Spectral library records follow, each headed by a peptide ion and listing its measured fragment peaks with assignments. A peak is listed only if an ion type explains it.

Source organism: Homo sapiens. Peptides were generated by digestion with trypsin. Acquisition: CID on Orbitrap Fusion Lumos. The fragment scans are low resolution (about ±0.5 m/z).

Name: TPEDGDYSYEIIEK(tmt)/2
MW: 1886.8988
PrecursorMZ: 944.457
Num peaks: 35
376.20 29 y1
443.19 11 b4
505.31 66 y2
597.16 13 b6-H2O
615.17 37 b6
618.33 100 y3
619.33 17 y3 M+1
731.39 63 y4
732.51 12 y4 M+1
760.25 19 b7-H2O
778.23 12 b7
845.30 8 y12²⁺
847.17 9 b8-H2O
860.51 60 y5
861.47 14 y5 M+1
865.31 10 b8
894.02 35 y13²⁺
935.58 20 p-H2O²⁺
1010.35 13 b9-H2O
1023.53 64 y6
1024.55 12 y6 M+1
1110.60 85 y7
1111.54 22 y7 M+1
1139.33 9 b10-H2O
1157.30 11 b10
1252.46 15 b11-H2O
1270.48 31 b11
1273.66 62 y8
1274.71 12 y8 M+1
1365.51 11 b12-H2O
1383.49 23 b12
1388.65 10 y9
1445.73 31 y10
1512.68 16 b13
1560.63 17 y11
How sure: near certain, 99%